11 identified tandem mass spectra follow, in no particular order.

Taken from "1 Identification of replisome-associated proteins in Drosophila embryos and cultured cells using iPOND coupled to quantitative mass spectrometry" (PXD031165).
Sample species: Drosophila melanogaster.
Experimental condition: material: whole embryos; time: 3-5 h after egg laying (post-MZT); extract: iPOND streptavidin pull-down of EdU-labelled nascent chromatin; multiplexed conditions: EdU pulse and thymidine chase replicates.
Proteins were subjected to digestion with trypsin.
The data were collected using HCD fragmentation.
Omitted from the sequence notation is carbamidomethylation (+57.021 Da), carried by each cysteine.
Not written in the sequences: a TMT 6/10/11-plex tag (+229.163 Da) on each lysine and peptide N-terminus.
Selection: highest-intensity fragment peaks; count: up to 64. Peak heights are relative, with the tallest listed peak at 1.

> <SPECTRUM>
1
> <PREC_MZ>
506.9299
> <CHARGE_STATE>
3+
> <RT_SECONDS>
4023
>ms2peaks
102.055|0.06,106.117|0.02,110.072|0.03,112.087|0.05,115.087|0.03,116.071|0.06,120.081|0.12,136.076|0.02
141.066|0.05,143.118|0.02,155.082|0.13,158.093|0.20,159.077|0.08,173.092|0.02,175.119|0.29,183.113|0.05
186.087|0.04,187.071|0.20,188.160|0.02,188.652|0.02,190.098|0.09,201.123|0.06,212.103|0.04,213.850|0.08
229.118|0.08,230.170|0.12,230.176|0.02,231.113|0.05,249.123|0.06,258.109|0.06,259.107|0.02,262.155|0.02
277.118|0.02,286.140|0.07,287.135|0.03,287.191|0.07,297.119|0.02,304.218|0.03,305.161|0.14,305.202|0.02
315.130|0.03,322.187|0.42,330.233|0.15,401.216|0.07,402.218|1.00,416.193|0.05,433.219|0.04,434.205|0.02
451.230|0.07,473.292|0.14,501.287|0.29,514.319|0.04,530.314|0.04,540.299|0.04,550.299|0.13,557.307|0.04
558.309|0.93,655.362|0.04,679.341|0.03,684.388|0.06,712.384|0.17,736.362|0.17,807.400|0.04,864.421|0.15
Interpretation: GDVGPGAGEVEFR
Certainty: almost certain, 99%
Other candidates: none close
Mods: only the fixed ones
Error: +0.1 ppm
Share of listed intensity explained: 84%
Marked peaks:
| m/z | ion |
|---|---|
| 402.22 | b2 |
| 558.31 | b4 |
| 322.19 | y2 |
| 175.12 | y1 |
| 501.29 | b3 |
| 158.09 | y1-NH3 |
| 187.07 | int(GE) |
| 712.38 | b6 |
| 736.36 | y6 |
| 864.42 | y8 |
| 473.29 | a3 |
| 305.16 | y2-NH3 |
| 155.08 | int(GP) |
| 550.30 | y4 |
| 120.08 | imm. F |
| 230.17 | cleaved tag |
| 229.12 | int(EV) |
| 159.08 | int(GE-CO) |
| 451.23 | y3 |
| 287.19 | b1 |
| 286.14 | int(GEV) |
| 201.12 | int(EV-CO) |
| 249.12 | int(EF-CO) |
| 258.11 | int(AGE) |
| 102.06 | imm. E |
| 684.39 | a6 |
| 112.09 | imm. R-NH3 |
| 807.40 | y7 |
| 186.09 | int(GAG) |
| 433.22 | y3-H2O |
| 530.31 | a4 |
| 212.10 | int(GPG) |
| 540.30 | b4-H2O |
| 655.36 | b5 |
| 679.34 | y5 |
| 315.13 | int(GAGE) |
| 434.21 | y3-NH3 |
| 277.12 | int(EF) |
| 259.11 | int(EF-H2O) |

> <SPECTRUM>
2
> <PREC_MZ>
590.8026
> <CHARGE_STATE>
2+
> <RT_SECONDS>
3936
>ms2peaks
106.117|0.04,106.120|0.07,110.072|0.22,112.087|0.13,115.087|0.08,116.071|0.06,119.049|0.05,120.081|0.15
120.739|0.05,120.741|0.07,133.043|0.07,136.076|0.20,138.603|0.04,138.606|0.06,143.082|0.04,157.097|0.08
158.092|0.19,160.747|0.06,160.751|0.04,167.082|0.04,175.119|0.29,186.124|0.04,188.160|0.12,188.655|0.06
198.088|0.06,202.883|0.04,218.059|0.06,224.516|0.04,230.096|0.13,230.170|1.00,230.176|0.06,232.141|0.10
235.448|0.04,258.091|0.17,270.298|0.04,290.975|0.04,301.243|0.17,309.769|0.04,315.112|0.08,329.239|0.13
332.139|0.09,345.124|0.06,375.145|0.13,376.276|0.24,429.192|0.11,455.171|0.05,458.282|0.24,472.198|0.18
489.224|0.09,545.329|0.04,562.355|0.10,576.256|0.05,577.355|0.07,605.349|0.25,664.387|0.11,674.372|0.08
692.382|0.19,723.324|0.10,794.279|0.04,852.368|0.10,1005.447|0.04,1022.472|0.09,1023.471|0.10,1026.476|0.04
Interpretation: VEFSPCGR
Certainty: almost certain, 99%
Other candidates: none close
Mods: only the fixed ones
Error: -0.2 ppm
Share of listed intensity explained: 56%
From protein: LD47550p (Dmel\CG1671, Q7JQT9)
Marked peaks:
| m/z | ion |
|---|---|
| 230.17 | cleaved tag |
| 175.12 | y1 |
| 605.35 | b3 |
| 458.28 | b2 |
| 158.09 | y1-NH3 |
| 692.38 | b4 |
| 472.20 | y4-NH3 |
| 301.24 | a1 |
| 120.08 | imm. F |
| 112.09 | imm. R-NH3 |
| 329.24 | b1 |
| 375.15 | y3-NH3 |
| 664.39 | a4 |
| 852.37 | y7 |
| 723.32 | y6 |
| 232.14 | y2 |
| 489.22 | y4 |
| 674.37 | b4-H2O |
| 315.11 | int(PCG) |
| 133.04 | imm. C(cam) |
| 577.36 | a3 |
| 345.12 | int(SPC) |
| 576.26 | y5 |

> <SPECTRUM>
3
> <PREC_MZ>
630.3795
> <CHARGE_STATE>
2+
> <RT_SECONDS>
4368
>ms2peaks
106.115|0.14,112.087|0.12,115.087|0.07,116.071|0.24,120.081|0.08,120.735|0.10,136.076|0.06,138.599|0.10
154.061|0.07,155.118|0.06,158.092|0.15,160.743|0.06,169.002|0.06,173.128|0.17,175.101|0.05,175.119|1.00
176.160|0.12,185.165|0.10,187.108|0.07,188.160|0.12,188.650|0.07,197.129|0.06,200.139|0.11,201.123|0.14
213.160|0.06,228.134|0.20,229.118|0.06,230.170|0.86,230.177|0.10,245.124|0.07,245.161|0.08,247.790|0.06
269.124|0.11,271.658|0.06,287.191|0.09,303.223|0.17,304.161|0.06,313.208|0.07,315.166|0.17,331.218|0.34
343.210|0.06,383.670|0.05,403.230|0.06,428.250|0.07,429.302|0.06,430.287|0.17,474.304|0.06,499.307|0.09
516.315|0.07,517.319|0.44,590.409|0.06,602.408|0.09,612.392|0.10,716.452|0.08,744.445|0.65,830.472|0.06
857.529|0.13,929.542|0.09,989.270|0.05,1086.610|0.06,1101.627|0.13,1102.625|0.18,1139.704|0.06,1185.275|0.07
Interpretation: TVSLNIVER
Certainty: almost certain, 99%
Other candidates: none close
Mods: only the fixed ones
Error: -0.3 ppm
Share of listed intensity explained: 66%
Marked peaks:
| m/z | ion |
|---|---|
| 175.12 | y1 |
| 230.17 | cleaved tag |
| 744.45 | b5 |
| 517.32 | b3 |
| 331.22 | b1 |
| 228.13 | int(LN) |
| 430.29 | b2 |
| 315.17 | int(SLN) |
| 173.13 | int(SL-CO) |
| 303.22 | a1 |
| 158.09 | y1-NH3 |
| 201.12 | int(SL) |
| 857.53 | b6 |
| 112.09 | imm. R-NH3 |
| 200.14 | int(LN-CO) |
| 185.17 | int(IV-CO) |
| 612.39 | b4-H2O |
| 499.31 | b3-H2O |
| 929.54 | y8 |
| 716.45 | a5 |
| 516.32 | y4 |
| 428.25 | int(SLNI) |
| 187.11 | int(VS) |
| 830.47 | y7 |
| 213.16 | int(IV) |
| 229.12 | int(VE) |
| 403.23 | y3 |
| 304.16 | y2 |

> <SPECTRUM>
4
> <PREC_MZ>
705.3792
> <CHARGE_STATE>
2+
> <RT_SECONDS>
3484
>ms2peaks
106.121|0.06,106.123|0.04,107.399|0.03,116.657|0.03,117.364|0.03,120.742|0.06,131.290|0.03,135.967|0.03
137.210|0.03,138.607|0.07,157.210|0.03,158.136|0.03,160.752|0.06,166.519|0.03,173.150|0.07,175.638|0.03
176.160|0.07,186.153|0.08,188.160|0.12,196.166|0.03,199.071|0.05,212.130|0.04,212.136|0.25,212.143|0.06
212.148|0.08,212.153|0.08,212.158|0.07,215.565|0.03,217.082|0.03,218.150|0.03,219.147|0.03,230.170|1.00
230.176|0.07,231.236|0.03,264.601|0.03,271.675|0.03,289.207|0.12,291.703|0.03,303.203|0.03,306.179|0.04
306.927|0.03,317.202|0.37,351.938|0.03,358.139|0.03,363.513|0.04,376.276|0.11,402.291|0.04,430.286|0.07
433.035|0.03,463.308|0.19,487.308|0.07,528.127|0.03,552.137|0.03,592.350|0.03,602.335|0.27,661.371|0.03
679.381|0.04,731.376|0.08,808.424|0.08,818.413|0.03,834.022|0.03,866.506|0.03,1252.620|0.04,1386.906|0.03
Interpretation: SLGDESESK
Certainty: almost certain, 99%
Other candidates: none close
Mods: only the fixed ones
Error: -0.9 ppm
Share of listed intensity explained: 52%
Marked peaks:
| m/z | ion |
|---|---|
| 230.17 | cleaved tag |
| 317.20 | b1 |
| 602.34 | b4 |
| 463.31 | y2 |
| 289.21 | a1 |
| 376.28 | y1 |
| 731.38 | b5 |
| 808.42 | y5 |
| 487.31 | b3 |
| 430.29 | b2 |
| 679.38 | y4 |
| 402.29 | a2 |
| 818.41 | b6 |
| 661.37 | y4-H2O |
| 592.35 | y3 |

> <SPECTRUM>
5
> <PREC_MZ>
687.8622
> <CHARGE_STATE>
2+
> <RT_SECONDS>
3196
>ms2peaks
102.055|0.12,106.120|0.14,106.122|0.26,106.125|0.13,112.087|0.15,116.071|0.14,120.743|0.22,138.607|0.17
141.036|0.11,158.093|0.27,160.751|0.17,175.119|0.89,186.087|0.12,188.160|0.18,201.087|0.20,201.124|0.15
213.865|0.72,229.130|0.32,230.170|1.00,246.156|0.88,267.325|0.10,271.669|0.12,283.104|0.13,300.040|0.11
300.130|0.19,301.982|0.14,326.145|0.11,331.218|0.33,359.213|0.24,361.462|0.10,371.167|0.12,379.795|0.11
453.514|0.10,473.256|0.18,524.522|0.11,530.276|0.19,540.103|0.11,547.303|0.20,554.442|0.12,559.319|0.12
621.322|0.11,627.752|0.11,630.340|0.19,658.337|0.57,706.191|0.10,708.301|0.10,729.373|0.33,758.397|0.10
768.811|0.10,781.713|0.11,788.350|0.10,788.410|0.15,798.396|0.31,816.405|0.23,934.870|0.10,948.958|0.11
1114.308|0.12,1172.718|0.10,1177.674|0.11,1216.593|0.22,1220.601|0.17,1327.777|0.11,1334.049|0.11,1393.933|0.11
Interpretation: ENGQASIAEAR
Certainty: almost certain, 99%
Other candidates: none close
Mods: only the fixed ones
Error: -0.3 ppm
Share of listed intensity explained: 52%
Marked peaks:
| m/z | ion |
|---|---|
| 230.17 | cleaved tag |
| 175.12 | y1 |
| 246.16 | y2 |
| 658.34 | b4 |
| 729.37 | b5 |
| 331.22 | a1 |
| 229.13 | y2-NH3 |
| 798.40 | b6-H2O |
| 158.09 | y1-NH3 |
| 359.21 | b1 |
| 816.41 | b6 |
| 530.28 | b3 |
| 630.34 | a4 |
| 300.13 | int(NGQ) |
| 473.26 | b2 |
| 112.09 | imm. R-NH3 |
| 788.41 | a6 |
| 559.32 | y5 |
| 102.06 | imm. E |
| 371.17 | int(NGQA) |

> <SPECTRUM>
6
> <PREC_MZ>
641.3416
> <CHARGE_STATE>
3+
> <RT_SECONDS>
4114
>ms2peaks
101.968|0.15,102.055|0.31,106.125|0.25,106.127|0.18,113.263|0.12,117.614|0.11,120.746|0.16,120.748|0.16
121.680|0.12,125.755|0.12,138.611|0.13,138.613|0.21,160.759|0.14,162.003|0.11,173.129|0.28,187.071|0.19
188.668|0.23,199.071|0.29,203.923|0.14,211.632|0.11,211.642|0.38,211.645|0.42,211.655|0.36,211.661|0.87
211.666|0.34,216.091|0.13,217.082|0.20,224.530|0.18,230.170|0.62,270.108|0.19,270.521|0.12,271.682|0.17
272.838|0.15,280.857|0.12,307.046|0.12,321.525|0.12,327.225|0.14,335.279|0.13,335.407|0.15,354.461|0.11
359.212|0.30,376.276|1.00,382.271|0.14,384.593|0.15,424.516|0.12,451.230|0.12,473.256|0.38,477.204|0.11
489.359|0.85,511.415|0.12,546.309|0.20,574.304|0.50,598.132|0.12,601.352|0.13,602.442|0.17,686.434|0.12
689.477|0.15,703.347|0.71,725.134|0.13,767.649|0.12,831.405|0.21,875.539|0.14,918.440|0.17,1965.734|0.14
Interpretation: ENTEQSEGESLLK
Certainty: almost certain, 99%
Other candidates: none close
Mods: only the fixed ones
Error: -0.8 ppm
Share of listed intensity explained: 39%
From protein: DNA polymerase alpha catalytic subunit (PolA1, P26019)
Marked peaks:
| m/z | ion |
|---|---|
| 376.28 | y1 |
| 489.36 | y2 |
| 703.35 | b4 |
| 230.17 | cleaved tag |
| 574.30 | b3 |
| 473.26 | b2 |
| 102.06 | imm. E |
| 359.21 | b1 |
| 831.41 | b5 |
| 546.31 | y8(2+) |
| 918.44 | b6 |
| 602.44 | y3 |
| 689.48 | y4 |
| 875.54 | y6 |

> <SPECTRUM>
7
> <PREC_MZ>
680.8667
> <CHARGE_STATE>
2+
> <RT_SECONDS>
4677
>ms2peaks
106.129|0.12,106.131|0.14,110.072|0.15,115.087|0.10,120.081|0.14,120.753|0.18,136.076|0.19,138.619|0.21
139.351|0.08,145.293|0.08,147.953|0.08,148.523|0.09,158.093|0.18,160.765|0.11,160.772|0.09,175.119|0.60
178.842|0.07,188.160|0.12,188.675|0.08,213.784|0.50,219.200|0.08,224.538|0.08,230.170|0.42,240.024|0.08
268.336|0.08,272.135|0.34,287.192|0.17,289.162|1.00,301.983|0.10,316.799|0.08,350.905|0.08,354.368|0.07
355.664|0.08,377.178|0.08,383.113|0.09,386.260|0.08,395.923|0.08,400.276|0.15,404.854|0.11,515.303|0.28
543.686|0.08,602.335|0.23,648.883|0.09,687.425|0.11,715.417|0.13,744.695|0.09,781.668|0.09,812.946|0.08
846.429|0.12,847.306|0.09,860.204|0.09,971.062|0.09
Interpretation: GLDSLLEDNR
Certainty: almost certain, 99%
Other candidates: none close
Mods: only the fixed ones
Error: -0.6 ppm
Share of listed intensity explained: 46%
From protein: Cullin-4A (Cul4, Q5BI50)
Marked peaks:
| m/z | ion |
|---|---|
| 289.16 | y2 |
| 175.12 | y1 |
| 230.17 | cleaved tag |
| 272.14 | y2-NH3 |
| 515.30 | b3 |
| 602.34 | b4 |
| 158.09 | y1-NH3 |
| 287.19 | b1 |
| 400.28 | b2 |
| 715.42 | b5 |
| 846.43 | y7 |
| 687.43 | a5 |

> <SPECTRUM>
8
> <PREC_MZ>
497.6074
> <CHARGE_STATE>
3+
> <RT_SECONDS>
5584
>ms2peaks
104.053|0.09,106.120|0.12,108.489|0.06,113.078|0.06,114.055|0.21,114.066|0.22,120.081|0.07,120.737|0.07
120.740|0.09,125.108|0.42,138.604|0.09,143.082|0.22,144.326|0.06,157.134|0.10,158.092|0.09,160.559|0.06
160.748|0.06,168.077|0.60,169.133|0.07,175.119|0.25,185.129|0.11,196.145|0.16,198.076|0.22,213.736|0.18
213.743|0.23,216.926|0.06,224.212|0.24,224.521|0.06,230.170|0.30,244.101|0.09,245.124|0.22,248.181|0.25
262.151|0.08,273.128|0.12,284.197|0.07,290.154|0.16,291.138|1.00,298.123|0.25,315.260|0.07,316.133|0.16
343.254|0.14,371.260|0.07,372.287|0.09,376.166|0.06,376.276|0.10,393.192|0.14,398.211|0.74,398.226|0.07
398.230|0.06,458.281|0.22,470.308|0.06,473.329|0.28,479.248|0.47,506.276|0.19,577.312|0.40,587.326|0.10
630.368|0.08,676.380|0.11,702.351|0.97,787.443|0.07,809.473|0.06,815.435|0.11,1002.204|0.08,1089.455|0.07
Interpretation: LDEDIVALMSR
Certainty: almost certain, 99%
Other candidates: none close
Mods: only the fixed ones
Error: -0.6 ppm
Share of listed intensity explained: 31%
From protein: DNA topoisomerase 2 (Top2, P15348)
Marked peaks:
| m/z | ion |
|---|---|
| 702.35 | b4 |
| 577.31 | y5 |
| 230.17 | cleaved tag |
| 175.12 | y1 |
| 458.28 | b2 |
| 245.12 | y2-NH3 |
| 506.28 | y4 |
| 393.19 | y3 |
| 343.25 | b1 |
| 815.44 | b5 |
| 676.38 | y6 |
| 587.33 | b3 |
| 104.05 | imm. M |
| 158.09 | y1-NH3 |
| 262.15 | y2 |
| 315.26 | a1 |
| 787.44 | a5 |
| 284.20 | int(IVA) |
| 376.17 | y3-NH3 |

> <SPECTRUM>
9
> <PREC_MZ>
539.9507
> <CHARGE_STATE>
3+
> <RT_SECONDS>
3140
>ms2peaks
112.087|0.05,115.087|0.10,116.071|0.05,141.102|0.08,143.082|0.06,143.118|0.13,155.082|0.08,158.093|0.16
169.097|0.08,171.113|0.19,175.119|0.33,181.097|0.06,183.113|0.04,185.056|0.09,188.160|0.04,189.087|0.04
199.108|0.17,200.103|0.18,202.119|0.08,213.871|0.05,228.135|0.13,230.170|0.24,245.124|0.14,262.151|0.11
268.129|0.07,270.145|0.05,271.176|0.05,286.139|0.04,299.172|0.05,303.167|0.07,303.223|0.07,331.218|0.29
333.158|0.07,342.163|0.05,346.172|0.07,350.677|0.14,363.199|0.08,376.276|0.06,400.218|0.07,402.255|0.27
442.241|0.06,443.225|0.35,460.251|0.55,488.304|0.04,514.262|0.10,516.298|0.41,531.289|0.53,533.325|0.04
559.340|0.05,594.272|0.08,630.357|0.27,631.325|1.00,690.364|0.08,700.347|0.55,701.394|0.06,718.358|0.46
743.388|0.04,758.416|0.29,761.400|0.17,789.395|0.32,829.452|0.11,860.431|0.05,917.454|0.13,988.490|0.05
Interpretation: TANDSAAGAVAPTSR
Certainty: almost certain, 99%
Other candidates: none close
Mods: only the fixed ones
Error: -1.1 ppm
Share of listed intensity explained: 88%
From protein: ENL/AF9-related, isoform B (ear, A0A0B4KG69)
Marked peaks:
| m/z | ion |
|---|---|
| 631.33 | b4 |
| 700.35 | b5-H2O |
| 460.25 | y4 |
| 531.29 | y5 |
| 718.36 | b5 |
| 516.30 | b3 |
| 443.23 | y4-NH3 |
| 175.12 | y1 |
| 789.40 | b6 |
| 758.42 | y8 |
| 331.22 | b1 |
| 402.26 | b2 |
| 630.36 | y6 |
| 230.17 | cleaved tag |
| 171.11 | int(AV) |
| 200.10 | int(AAG) |
| 761.40 | a6 |
| 199.11 | int(PT) |
| 158.09 | y1-NH3 |
| 245.12 | y2-NH3 |
| 917.45 | b8 |
| 228.14 | int(GAV) |
| 143.12 | int(AV-CO) |
| 829.45 | y9 |
| 262.15 | y2 |
| 115.09 | int(AA-CO) |
| 514.26 | y5-NH3 |
| 363.20 | y3 |
| 169.10 | int(AP) |
| 690.36 | a5 |
| 141.10 | int(AP-CO) |
| 303.22 | a1 |
| 346.17 | y3-NH3 |
| 268.13 | int(PTS-H2O) |
| 442.24 | y4-H2O |
| 181.10 | int(PT-H2O) |
| 143.08 | int(AA) |
| 701.39 | y7 |
| 988.49 | b9 |
| 860.43 | b7 |
| 299.17 | int(AGAV) |
| 112.09 | imm. R-NH3 |
| 270.15 | int(APT) |
| 488.30 | a3 |
| 189.09 | int(TS) |
| 286.14 | int(PTS) |

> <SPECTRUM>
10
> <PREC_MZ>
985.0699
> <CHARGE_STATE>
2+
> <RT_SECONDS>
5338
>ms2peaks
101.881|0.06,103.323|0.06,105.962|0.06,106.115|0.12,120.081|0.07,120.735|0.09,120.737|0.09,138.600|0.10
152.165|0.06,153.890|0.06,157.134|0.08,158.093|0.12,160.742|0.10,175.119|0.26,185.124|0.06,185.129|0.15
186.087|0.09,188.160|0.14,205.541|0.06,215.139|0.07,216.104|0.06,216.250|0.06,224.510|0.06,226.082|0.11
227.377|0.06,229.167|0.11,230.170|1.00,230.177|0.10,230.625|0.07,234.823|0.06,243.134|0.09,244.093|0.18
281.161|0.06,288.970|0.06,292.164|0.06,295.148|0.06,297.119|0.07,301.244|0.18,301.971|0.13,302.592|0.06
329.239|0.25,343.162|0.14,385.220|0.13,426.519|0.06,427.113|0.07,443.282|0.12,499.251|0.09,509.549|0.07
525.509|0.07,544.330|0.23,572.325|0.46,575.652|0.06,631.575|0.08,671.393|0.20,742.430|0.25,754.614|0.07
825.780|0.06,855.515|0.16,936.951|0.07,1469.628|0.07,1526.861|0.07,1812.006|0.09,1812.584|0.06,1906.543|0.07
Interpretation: VNEVALENALTIANLR
Certainty: highly likely, 90%
Other candidates: none close
Mods: only the fixed ones
Error: +2.3 ppm
Share of listed intensity explained: 47%
From protein: LD29573p (Rexo5, Q9VRX7)
Marked peaks:
| m/z | ion |
|---|---|
| 230.17 | cleaved tag |
| 572.33 | b3 |
| 175.12 | y1 |
| 742.43 | b5 |
| 329.24 | b1 |
| 544.33 | a3 |
| 671.39 | b4 |
| 301.24 | a1 |
| 855.52 | b6 |
| 343.16 | int(NEV) |
| 385.22 | y3-NH3 |
| 443.28 | b2 |
| 158.09 | y1-NH3 |
| 1526.86 | y14 |

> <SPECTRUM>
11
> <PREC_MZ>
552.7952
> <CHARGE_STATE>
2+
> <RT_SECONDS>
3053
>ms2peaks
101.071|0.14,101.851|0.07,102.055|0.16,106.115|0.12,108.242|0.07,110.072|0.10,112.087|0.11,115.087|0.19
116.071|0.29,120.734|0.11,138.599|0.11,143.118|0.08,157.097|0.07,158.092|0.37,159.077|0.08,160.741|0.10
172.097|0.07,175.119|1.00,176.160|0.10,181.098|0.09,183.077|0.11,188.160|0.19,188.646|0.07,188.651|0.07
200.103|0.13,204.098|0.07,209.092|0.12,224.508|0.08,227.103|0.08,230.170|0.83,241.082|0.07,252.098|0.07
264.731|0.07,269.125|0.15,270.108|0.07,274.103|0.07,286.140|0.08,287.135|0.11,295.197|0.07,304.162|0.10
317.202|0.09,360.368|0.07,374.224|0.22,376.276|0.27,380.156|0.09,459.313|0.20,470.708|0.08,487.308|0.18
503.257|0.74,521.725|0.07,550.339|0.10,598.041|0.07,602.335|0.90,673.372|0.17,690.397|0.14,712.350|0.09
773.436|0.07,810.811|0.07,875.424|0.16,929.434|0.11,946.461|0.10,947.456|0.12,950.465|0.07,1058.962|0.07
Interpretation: SGIDAQER
Certainty: almost certain, 99%
Other candidates: none close
Mods: only the fixed ones
Error: -1.4 ppm
Share of listed intensity explained: 52%
From protein: Beag (beag, Q9VHH8)
Marked peaks:
| m/z | ion |
|---|---|
| 175.12 | y1 |
| 602.34 | b4 |
| 230.17 | cleaved tag |
| 503.26 | y4 |
| 158.09 | y1-NH3 |
| 374.22 | b2 |
| 459.31 | a3 |
| 487.31 | b3 |
| 673.37 | b5 |
| 102.06 | imm. E |
| 101.07 | imm. Q |
| 112.09 | imm. R-NH3 |
| 287.14 | y2-NH3 |
| 304.16 | y2 |
| 317.20 | b1 |
| 286.14 | int(GID) |